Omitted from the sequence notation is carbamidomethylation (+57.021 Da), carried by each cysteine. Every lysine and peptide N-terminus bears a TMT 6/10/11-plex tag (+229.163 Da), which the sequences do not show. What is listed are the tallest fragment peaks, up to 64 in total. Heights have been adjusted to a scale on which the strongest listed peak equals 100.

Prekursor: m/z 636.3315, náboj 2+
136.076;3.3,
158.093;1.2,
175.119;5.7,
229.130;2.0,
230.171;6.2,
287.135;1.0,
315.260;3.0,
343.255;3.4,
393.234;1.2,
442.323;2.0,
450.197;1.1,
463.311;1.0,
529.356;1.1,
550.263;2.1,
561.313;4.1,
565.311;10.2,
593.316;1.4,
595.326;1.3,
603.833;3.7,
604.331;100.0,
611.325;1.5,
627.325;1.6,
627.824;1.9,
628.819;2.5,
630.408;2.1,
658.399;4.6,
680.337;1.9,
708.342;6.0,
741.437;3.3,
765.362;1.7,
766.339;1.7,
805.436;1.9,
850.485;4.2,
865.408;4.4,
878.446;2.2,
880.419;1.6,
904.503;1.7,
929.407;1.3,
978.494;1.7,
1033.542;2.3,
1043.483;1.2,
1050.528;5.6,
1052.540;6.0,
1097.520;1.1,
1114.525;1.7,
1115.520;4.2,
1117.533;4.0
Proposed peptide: IVSEM(ox)YER - high, 90%
Molecular formula: C52[13C]4H91N12[15N]O18S | Calculated mass: 1270.6430 Da | Precursor mass error: +4.3 ppm | Bond coverage: 6 of 7 | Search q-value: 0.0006 | Observed mass: 1270.648 Da | Order taken from the database: Y6-E7
Peak annotations:
175.119 y1
929.407 y7
343.255 b1
442.323 b2
529.356 b3
658.399 b4
805.436 b5
158.093 y1-NH3
287.135 y2-NH3
450.197 y3-NH3
550.263 y4-CH4SO
766.339 y6-CH4SO
865.408 y7-CH4SO
741.437 b5-CH4SO
904.503 b6-CH4SO
1033.542 b7-CH4SO
315.260 a1
604.331 p-CH4SO^2
627.325 p-H2O^2
136.076 immonium Y
230.171 whole tag
627.824 p-H2O^2 13C

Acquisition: Source species: Chlamydomonas reinhardtii. Sample conditions: material: extracellular vesicles from culture medium. The digestion used trypsin. Peptides were fragmented with HCD and the spectra were recorded on Orbitrap Fusion.